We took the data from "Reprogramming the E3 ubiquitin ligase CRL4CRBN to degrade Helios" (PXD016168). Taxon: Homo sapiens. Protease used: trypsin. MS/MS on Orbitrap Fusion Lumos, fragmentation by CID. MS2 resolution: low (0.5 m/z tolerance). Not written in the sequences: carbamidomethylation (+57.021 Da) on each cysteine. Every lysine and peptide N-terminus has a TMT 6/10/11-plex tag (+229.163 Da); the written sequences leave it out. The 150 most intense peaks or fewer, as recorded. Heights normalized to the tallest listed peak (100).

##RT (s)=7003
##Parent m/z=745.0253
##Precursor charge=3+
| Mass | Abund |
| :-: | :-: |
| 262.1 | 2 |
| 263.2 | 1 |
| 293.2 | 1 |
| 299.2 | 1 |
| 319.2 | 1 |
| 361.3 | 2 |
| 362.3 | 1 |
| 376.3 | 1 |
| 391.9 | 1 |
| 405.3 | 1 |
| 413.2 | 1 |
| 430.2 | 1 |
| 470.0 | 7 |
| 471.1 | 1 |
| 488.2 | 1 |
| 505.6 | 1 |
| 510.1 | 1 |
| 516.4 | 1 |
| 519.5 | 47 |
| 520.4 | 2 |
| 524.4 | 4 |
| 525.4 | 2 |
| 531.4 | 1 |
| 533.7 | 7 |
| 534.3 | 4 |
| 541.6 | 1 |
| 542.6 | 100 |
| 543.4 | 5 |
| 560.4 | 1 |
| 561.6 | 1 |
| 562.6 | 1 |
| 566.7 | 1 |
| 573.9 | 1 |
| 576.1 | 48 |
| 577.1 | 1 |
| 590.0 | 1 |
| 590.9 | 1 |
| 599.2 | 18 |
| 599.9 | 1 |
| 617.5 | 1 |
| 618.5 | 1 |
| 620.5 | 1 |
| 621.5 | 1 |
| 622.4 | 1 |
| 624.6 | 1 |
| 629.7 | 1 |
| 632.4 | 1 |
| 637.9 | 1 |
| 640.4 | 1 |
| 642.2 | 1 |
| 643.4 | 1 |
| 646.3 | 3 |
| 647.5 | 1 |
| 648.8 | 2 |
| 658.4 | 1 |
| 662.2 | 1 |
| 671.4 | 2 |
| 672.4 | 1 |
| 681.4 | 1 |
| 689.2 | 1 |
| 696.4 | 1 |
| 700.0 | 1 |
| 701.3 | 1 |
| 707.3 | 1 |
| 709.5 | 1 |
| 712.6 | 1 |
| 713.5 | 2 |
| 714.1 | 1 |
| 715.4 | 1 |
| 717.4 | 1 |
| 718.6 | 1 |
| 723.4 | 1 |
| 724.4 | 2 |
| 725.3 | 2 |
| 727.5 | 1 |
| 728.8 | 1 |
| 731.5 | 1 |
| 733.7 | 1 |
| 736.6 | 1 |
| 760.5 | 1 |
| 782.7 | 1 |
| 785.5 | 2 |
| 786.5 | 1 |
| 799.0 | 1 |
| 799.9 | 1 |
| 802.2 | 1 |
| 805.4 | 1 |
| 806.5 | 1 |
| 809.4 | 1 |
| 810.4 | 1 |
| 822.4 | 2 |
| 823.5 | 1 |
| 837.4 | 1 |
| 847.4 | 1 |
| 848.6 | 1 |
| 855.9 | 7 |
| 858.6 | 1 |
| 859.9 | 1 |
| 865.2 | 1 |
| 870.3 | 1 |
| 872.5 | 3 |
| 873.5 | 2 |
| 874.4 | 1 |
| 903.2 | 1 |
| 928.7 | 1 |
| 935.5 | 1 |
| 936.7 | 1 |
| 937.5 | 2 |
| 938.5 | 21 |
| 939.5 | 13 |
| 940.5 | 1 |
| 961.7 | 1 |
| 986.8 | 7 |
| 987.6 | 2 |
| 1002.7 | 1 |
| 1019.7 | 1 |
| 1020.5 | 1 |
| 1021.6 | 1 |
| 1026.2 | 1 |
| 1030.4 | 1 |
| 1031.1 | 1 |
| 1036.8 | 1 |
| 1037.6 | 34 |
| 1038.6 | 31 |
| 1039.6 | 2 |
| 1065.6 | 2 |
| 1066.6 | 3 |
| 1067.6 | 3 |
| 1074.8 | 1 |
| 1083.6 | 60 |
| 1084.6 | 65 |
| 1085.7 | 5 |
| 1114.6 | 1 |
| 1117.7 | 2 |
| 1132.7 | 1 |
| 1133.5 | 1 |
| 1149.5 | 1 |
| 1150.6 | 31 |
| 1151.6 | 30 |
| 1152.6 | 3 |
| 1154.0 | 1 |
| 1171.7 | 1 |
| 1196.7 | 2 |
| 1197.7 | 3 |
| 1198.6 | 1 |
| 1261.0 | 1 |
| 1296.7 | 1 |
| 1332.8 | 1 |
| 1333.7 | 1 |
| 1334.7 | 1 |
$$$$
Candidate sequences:
1. EGDDYEVIPNSNFYVSR 0.99
Mods: only the fixed ones | Calculated mass: 2232.0538 Da | Share of listed intensity explained: 61% | Bonds covered: 7 of 16 | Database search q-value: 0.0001 | Protein: Structural maintenance of chromosomes protein 4 (SMC4, Q9NTJ3) | Location: 171-187 | Taxon: Homo sapiens | Order not fixed by the main ion series: E1-D4, Y5-E6, P9-N10, S11-F13, Y14-V15, S16-R17
Fragment annotation: 519.5 -> b7^2, 524.4 -> y4, 525.4 -> y4+i, 542.6 -> y9^2, 576.1 -> b8^2, 599.2 -> y10^2, 646.3 -> b4, 647.5 -> b4+i, 648.8 -> y11^2, 872.5 -> y7, 938.5 -> b6, 939.5 -> b6+i, 986.8 -> b15^2, 1037.6 -> b7, 1066.6 -> y9-NH3, 1067.6 -> y9-NH3+i, 1083.6 -> y9, 1150.6 -> b8